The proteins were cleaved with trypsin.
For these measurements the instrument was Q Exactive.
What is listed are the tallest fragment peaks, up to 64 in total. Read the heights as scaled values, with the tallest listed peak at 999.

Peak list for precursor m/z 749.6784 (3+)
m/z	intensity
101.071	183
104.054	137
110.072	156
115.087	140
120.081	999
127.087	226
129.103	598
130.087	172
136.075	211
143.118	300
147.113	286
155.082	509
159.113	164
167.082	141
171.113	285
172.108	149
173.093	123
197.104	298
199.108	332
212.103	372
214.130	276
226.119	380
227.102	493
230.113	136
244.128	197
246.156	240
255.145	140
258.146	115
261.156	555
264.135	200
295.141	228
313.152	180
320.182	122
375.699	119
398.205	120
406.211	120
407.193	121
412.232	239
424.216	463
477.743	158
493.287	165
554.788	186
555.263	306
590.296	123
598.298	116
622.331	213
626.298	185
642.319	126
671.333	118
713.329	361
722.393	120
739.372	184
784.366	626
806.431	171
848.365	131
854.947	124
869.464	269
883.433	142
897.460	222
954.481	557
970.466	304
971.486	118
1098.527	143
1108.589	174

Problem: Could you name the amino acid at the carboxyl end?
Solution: K, that is, lysine.

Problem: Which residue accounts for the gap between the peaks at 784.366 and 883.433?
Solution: That is a gap of 99.067, so it matches valine (V) (residue mass 99.068).

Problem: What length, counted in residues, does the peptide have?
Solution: 21 amino acid residues.

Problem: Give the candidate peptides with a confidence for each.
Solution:
* GRPLS[Phospho]EQFGPGASVASAMYNK 99%

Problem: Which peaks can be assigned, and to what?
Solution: y1+ (147.113); y2+ (261.156); y3+ (424.216); y4+ (555.263); y5+ (626.298); y6+ (713.329); y7+ (784.366); y8+ (883.433); y9+ (970.466); y11+ (1098.527); y12++ (598.298); b2+ (214.130); b7+ (848.365); y1-H2O+ (129.103); y1-NH3+ (130.087); y2-NH3+ (244.128); y3-H2O+ (406.211); y3-NH3+ (407.193); b2-NH3+ (197.104); b5-H3PO4+ (493.287); b6-H3PO4+ (622.331); b7-H3PO4++ (375.699); b8-H3PO4+ (897.460); b9-H3PO4+ (954.481); b9-H3PO4++ (477.743); b12-H3PO4++ (590.296); int(GP-CO) (127.087); int(VA-CO) (143.118); int(GP) (155.082); int(VA) (171.113); int(GPG) (212.103); int(PGA) (226.119); int(ASA) (230.113); int(ASV) (258.146); int(PGAS) (313.152); immonium Q (101.071); immonium M (104.054); immonium F (120.081); immonium Y (136.075)

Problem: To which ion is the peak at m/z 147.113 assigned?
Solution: m/z: 147.113 | Ion: y1+ | Description: the last residue (K), charge 1+

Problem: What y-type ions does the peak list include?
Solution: y1, y2, y3, y4, y5, y6, y7, y8, y9, y11 and y12.

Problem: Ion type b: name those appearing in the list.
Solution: b2 and b7.